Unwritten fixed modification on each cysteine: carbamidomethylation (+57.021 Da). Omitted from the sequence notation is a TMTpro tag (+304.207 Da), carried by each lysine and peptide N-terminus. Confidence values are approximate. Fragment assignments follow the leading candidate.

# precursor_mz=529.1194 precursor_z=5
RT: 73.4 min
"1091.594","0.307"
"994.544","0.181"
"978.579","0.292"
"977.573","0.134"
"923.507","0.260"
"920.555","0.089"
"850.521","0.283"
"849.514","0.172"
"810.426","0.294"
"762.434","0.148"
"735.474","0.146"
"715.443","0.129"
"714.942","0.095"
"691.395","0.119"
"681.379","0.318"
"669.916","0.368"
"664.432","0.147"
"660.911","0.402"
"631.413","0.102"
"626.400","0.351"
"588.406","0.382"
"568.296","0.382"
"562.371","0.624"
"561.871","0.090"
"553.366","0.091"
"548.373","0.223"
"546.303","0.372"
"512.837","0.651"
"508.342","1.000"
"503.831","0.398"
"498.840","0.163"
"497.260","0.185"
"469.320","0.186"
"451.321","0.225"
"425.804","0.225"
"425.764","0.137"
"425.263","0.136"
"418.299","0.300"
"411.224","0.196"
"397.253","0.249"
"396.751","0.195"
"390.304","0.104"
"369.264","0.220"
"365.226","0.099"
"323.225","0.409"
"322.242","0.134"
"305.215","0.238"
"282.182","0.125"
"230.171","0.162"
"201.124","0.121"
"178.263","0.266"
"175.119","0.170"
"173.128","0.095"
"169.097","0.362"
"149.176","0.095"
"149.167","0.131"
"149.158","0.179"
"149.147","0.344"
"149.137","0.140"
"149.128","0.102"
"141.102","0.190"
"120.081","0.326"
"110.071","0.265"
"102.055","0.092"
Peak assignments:
175.119 y1
497.260 y4
568.296 y5
681.379 y6
810.426 y7
923.507 y8
994.544 y9
1091.594 y10
546.303 y10 2+
369.264 b1 2+
425.804 b2 2+
469.320 b3 2+
512.837 b4 2+
562.371 b5 2+
626.400 b6 2+
669.916 b7 2+
503.831 b4-H2O 2+
553.366 b5-H2O 2+
660.911 b7-H2O 2+
141.102 internal PA-CO
169.097 internal PA
173.128 internal IS-CO
201.124 internal IS
282.182 internal PAL
411.224 internal PALE
102.055 imm(E)
110.071 imm(H)
305.215 intact tag
Potential peptides:
  KISSVQSIVPALEIANAHR (0.99)
PTMs: only the fixed ones; Theoretical neutral mass: 2640.5572 Da; Share of listed intensity explained: 51%; Cleavages seen: 15 of 18; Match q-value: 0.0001; Protein: 60 kDa heat shock protein, mitochondrial (Hspd1, P63038); Position in protein: 250-268; Taxon: Mus musculus; Measured neutral mass: 2640.561 Da; Order taken from the database: I8-V9, N16-H18

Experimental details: The sample is from Mus musculus. Sample details: material: heart. Enzyme: trypsin. Run on Orbitrap Fusion Lumos, fragmented with HCD.